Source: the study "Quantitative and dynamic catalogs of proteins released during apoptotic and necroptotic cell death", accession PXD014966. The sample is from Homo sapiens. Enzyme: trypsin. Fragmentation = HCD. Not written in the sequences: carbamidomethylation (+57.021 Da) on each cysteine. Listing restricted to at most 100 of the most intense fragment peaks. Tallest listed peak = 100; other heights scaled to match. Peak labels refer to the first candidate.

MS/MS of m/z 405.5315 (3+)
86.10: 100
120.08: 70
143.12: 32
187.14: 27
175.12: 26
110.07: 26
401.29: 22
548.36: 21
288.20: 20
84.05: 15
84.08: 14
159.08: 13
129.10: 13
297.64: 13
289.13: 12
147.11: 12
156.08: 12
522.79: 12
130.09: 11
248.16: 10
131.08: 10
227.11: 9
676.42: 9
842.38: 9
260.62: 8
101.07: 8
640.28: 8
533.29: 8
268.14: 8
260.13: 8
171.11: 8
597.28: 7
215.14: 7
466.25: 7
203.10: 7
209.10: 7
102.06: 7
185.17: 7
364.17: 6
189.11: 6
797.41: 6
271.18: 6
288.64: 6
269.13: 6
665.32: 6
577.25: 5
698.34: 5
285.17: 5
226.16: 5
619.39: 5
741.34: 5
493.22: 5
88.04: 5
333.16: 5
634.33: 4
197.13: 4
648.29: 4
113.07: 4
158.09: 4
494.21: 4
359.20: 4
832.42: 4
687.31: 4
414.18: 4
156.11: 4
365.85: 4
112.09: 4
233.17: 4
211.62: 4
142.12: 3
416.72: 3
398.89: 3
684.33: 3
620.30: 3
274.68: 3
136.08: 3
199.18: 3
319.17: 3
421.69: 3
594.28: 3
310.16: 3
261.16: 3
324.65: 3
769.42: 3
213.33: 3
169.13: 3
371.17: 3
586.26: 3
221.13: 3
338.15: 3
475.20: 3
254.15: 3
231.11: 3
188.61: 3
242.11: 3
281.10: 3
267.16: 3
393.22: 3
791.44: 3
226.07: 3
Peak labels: 156.08 is y1; 227.11 is y2; 364.17 is y3; 493.22 is y4; 640.28 is y5; 741.34 is y6; 371.17 is y6²⁺; 842.38 is y7; 421.69 is y7²⁺; 159.08 is b2; 260.13 is b3; 209.10 is y2-H2O; 242.11 is b3-H2O; 131.08 is a2; 338.15 is int. EHA; 414.18 is int. FEH; 84.05 is imm(E-H2O); 86.10 is imm(L/I); 102.06 is imm(E); 110.07 is imm(H); 120.08 is imm(F)
Call: TGTITTFEHAH (confidence 0.99)
Modifications: none
Calculated mass: 1213.5728 Da
Matched intensity: 38%
Cleavages seen: 9 of 10
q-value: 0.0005
Protein's organism: Homo sapiens
Residues whose order the peaks leave open: T1-G2